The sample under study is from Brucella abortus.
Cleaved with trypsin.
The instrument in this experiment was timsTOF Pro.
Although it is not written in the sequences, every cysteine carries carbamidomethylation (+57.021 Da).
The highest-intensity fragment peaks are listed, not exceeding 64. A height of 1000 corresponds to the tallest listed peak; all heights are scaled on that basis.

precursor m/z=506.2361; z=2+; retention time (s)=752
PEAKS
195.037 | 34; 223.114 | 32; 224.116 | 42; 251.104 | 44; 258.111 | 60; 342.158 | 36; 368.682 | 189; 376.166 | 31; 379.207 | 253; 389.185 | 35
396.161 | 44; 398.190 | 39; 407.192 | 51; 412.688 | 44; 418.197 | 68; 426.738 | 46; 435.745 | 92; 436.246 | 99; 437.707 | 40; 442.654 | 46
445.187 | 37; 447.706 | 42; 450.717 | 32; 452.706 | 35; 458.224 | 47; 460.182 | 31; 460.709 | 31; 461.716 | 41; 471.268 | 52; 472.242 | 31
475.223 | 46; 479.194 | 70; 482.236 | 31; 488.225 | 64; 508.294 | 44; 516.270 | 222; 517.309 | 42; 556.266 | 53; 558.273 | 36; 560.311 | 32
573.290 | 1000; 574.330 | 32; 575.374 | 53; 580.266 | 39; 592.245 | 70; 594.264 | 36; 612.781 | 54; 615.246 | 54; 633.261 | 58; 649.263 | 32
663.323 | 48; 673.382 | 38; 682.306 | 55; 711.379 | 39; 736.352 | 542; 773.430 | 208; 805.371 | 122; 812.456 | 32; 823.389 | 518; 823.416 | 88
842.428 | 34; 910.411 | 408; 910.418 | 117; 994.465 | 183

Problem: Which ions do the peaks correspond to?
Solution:
251.10: int SY
258.11: b3-H2O
342.16: int GHF
368.68: y6^2+
379.21: y3
445.19: int SYGH
516.27: y4
556.27: y5-NH3
573.29: y5
615.25: b6-H2O
633.26: b6
736.35: y6
805.37: y7-H2O
823.39: y7
910.42: y8

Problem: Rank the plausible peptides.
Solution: TSSYGHFGR
Match confidence: 99%
Close rivals: none in contention

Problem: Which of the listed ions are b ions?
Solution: b6.

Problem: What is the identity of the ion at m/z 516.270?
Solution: m/z 516.270 = y4; the last 4 residues (HFGR), charge 1+.

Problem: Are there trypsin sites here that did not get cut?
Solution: No.

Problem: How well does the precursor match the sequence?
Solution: Theoretical m/z 506.2358; mass error +0.6 ppm.